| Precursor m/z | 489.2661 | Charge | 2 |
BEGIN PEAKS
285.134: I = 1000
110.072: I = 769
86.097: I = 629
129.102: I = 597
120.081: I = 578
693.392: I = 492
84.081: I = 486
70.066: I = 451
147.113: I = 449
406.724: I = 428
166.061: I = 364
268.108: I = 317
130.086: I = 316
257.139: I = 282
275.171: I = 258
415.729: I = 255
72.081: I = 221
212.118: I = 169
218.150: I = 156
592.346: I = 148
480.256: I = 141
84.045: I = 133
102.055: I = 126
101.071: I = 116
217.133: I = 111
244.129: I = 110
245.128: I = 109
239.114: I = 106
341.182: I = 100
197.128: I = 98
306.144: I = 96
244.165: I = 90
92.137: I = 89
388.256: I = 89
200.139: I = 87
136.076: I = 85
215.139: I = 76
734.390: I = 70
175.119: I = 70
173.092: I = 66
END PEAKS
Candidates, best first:
* FHTGFLGAK, near certain
Mods: none | Elemental formula: C47H68N12O11 | Precursor mass error: +4.7 ppm | Intensity explained: 71% | Bonds covered: 7 of 8 | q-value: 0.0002 | Measured neutral mass: 976.518 Da | Residues whose order the peaks leave open: G4-F5
Peak assignments:
84.081 immonium K-NH3
86.097 immonium L/I
110.072 immonium H
120.081 immonium F
129.102 y1-H2O
130.086 y1-NH3
147.113 y1
200.139 y2-H2O
218.150 y2
239.114 internal-HT
257.139 a2
275.171 y3
285.134 b2
306.144 internal-TGF
388.256 y4
406.724 y8-H2O^2
415.729 y8^2
480.256 precursor-H2O^2
592.346 y6
693.392 y7

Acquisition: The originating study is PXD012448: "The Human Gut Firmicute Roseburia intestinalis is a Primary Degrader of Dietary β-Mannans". The material is from Roseburia intestinalis L1-82. The sample: strain: L1-82; genome: PRJNA30005; medium: YCFA with 0.5% acetylated galactoglucomannan; time: mid-exponential phase. Proteins were digested with trypsin. The peptide ions were fragmented by HCD; the mass spectrometer was Q Exactive.